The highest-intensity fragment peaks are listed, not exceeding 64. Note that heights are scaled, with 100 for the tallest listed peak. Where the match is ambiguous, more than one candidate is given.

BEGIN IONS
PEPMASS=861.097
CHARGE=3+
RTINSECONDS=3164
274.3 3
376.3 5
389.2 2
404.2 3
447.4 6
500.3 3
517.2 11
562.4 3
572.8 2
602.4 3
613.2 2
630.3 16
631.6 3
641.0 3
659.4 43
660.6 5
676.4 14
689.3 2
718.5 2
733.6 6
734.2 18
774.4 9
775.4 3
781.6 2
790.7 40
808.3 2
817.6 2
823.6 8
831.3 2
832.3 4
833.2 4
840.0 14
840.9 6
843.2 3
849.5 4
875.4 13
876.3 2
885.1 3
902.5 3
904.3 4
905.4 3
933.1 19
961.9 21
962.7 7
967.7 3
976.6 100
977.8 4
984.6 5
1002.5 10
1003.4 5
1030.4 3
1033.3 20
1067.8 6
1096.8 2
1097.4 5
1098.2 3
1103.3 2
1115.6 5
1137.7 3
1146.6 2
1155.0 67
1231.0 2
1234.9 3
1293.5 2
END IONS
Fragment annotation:
y1: 376.3
b3: 389.2
y2: 447.4
b4-NH3: 500.3
b4: 517.2
y3: 562.4
b5-NH3: 613.2
b5: 630.3
y4: 659.4
y4 M+1: 660.6
y10^2: 676.4
y11^2: 734.2
y5: 774.4
y5 M+1: 775.4
y12^2: 790.7
b7: 832.3
y13^2: 840.0
y14^2 or a8: 875.4
y6: 902.5
y15^2: 933.1
b17^2: 961.9
y16^2: 976.6
b9: 1002.5
b9 M+1: 1003.4
y17^2: 1033.3
b10: 1115.6
y19^2: 1155.0
y20^2: 1234.9
First choice: IC[Carbamidomethyl]DQISDAVLDAHLQQDPDAK[TMT6plex], probability 99%
Mods: carbamidomethylation on C2 and a TMT 6/10/11-plex tag on K21
Chemical formula: C106[13C]4H178N29[15N]O39S
Monoisotopic mass: 2580.2693 Da
Backbone bonds with an ion: 17 of 20
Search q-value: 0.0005
Measured neutral mass: 2580.269 Da

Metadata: Organisms in this study: Homo sapiens and Mus musculus. Sorted reticulocytes lysed in urea, reduced/alkylated, chloroform-methanol precipitated, Trypsin/LysC digested, TMT labeled, pooled, basic pH reversed-phase fractionated (12 fractions), nanoLC on Accucore C18, Orbitrap Lumos/Ascend with FAIMS in SPS-MS3 mode. Sample conditions: material: sorted blood reticulocytes; method: TMT multiplexed, SPS-MS3 with FAIMS; fraction: BPRP fraction 05. Digestion enzyme: trypsin. Precursor fragmentation: CID. Fragment tolerance: 0.5 m/z.